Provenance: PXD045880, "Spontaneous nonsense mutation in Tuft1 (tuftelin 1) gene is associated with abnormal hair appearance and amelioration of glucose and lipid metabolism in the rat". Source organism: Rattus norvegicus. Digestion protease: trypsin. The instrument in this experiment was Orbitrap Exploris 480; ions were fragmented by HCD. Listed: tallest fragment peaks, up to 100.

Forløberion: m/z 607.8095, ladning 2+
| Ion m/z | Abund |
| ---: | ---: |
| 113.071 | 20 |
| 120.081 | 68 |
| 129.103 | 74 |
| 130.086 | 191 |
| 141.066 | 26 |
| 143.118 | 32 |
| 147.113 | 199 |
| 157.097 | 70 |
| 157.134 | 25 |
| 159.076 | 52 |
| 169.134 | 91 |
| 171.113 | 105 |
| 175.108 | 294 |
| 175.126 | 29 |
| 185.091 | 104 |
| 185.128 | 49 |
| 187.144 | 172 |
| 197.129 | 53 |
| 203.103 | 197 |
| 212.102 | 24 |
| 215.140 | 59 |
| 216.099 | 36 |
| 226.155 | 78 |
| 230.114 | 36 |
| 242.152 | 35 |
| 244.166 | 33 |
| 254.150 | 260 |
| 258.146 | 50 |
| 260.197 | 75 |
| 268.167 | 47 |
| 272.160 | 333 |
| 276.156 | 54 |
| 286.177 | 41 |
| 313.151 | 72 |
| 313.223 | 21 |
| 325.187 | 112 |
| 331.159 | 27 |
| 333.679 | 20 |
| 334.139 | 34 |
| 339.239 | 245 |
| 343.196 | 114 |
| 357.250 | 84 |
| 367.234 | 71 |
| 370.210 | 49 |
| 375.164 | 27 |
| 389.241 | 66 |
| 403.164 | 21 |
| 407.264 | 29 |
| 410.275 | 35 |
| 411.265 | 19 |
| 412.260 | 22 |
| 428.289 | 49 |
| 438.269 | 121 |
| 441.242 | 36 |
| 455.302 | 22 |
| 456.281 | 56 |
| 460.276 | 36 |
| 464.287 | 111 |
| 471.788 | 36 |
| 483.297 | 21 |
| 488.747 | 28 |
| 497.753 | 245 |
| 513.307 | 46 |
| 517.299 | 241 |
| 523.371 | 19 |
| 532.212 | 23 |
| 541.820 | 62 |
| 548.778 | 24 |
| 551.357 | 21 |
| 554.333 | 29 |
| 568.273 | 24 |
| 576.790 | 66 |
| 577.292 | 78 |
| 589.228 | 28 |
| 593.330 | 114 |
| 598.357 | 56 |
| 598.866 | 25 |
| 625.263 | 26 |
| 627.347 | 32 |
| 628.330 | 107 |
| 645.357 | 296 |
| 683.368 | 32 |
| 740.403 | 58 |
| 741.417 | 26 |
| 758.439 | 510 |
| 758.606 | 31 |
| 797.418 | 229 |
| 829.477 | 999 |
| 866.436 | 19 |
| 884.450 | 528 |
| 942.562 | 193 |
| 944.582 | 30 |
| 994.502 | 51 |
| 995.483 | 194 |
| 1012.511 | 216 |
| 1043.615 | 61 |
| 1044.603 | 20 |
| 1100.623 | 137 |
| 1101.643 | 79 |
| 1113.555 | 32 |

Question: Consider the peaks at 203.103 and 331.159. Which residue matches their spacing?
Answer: Gap: 128.056 | Match: glutamine (Q) | Residue mass: 128.059

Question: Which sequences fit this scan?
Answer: TTQSGFEGFIK - 99%

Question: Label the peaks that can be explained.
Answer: 884.450 -> y8, 175.108 -> a2, 497.753 -> y9-H2O++, 797.418 -> y7, 1012.511 -> y9, 147.113 -> y1, 203.103 -> b2, 995.483 -> y9-NH3, 130.086 -> y1-NH3, 593.330 -> y5, 464.287 -> y4, 185.091 -> b2-H2O, 260.197 -> y2, 129.103 -> y1-H2O, 313.151 -> b3-H2O, 120.081 -> immonium F, 740.403 -> y6, 994.502 -> y9-H2O, 334.139 -> internal-GFE, 1113.555 -> y10, 407.264 -> y3, 331.159 -> b3, 866.436 -> y8-H2O

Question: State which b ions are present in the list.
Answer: b2 and b3.

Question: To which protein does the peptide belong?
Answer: Uricase (Uox, P09118), residues 165 to 175.

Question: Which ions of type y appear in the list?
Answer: y1, y2, y3, y4, y5, y6, y7, y8, y9 and y10.